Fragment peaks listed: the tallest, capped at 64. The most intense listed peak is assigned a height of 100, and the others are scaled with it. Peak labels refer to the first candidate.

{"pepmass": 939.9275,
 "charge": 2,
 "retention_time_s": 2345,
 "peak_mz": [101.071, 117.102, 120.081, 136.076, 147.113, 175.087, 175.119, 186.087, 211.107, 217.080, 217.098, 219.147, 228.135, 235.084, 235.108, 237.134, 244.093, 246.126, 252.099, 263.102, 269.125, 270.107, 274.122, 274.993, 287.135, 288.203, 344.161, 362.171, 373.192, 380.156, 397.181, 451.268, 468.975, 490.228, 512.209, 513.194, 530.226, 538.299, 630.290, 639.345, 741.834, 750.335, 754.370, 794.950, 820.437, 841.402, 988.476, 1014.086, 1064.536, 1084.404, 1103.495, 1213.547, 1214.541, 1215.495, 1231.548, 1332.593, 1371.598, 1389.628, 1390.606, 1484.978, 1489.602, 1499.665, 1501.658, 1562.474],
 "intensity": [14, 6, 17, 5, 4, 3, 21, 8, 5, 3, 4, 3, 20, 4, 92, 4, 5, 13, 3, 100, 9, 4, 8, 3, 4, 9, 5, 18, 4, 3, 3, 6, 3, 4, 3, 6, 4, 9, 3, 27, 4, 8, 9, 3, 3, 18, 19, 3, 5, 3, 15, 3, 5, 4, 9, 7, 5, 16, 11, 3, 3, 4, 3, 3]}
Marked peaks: y1 +R 175.12, y2 +I 288.20, y3 +Y 451.27, y4 +S 538.30, y5 +T 639.35, y6 +D 754.37, y7 +S 841.40, y8 +F 988.48, y9 +D 1103.50, y10 +Q 1231.55, y11 +T 1332.59, y12 +G 1389.63, b2 +DF 263.10, b3 +V 362.17, b4 +Q 490.23, y10-H2O 1213.55, y10-NH3 1214.54, y12-H2O 1371.60, y13-H2O 1499.67, y13-H2O²⁺ 750.34, b3-H2O 344.16, b5-NH3 530.23, b6-H2O 630.29, a2 235.11, int(QG) 186.09, int(DT) 217.08, int(VQ) 228.14, int(QD) 244.09, int(QGT-H2O) 269.13, int(QGT) 287.14, imm Q 101.07, imm F 120.08, imm Y 136.08
ID: DFVQGTQDFSDTSYIR
Confidence: very strong, 99%
Formula: C82H119N21O30; Precursor error: -1.4 ppm; Intensity explained: 79%; Bond coverage: 14 of 15; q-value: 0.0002; Species: Salmo salar

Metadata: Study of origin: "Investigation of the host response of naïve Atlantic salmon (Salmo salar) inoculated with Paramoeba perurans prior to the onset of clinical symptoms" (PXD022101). Sample origin: Salmo salar. The protein sample was treated with trypsin for digestion. Peptides were fragmented with HCD and the spectra were recorded on Q Exactive.